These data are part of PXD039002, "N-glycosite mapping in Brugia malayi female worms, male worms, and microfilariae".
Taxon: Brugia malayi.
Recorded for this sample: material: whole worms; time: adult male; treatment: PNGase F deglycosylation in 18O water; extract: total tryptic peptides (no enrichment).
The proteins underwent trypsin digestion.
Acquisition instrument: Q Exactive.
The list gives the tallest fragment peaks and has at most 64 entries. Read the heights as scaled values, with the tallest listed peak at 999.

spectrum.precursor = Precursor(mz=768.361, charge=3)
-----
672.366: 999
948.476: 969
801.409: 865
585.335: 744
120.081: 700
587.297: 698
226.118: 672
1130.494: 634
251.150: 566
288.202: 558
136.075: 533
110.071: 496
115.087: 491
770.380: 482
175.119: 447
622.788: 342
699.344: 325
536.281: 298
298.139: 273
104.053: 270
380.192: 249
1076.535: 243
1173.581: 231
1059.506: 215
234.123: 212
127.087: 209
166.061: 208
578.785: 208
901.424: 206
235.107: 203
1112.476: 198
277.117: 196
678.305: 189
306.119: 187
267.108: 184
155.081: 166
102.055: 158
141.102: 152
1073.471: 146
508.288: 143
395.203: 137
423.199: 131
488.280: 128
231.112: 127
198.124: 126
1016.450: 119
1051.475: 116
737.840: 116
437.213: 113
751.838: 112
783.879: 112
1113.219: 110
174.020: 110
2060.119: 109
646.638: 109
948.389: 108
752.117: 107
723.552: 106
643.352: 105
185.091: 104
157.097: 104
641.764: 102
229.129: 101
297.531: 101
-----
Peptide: IHEGVYAMN[+0.9840]GGPQFESPAELR, probability 0.99
Modified residues: deamidation on N9
Formula: C101H151N27O33S
Calculated monoisotopic mass: 2302.0688 Da
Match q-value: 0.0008
Protein match: Purine nucleoside phosphorylase (bma-pnp-1, A0A0H5RZ85)
Residues: 200-220
Organism: Brugia malayi
Observed mass: 2302.061 Da
Stretches of unproven order: I1-H2, A18-E19
Peak labels: y6 (672.366); y8 (948.476); y7 (801.409); y5 (585.335); F immonium (120.081); y10 2+ (587.297); int(PQ) (226.118); b11 (1130.494); b2 (251.150); y2 (288.202); Y immonium (136.075); H immonium (110.071); b7 (770.380); y1 (175.119); b6 (699.344); b5 (536.281); int(PAE) (298.139); M immonium (104.053); b3 (380.192); y9 (1076.535); y10 (1173.581); y9-NH3 (1059.506); int(GP-CO) (127.087); y10-NH3 2+ (578.785); b8 (901.424); int(YA) (235.107); b11-H2O (1112.476); int(FE) (277.117); b13 2+ (678.305); int(HE) (267.108); int(GP) (155.081); E immonium (102.055); b10 (1073.471); a5 (508.288); int(HEGV) (423.199); y4 (488.280); int(PQ-CO) (198.124); b9 (1016.450); b4 (437.213); b14 2+ (751.838); int(SP) (185.091); int(GV) (157.097)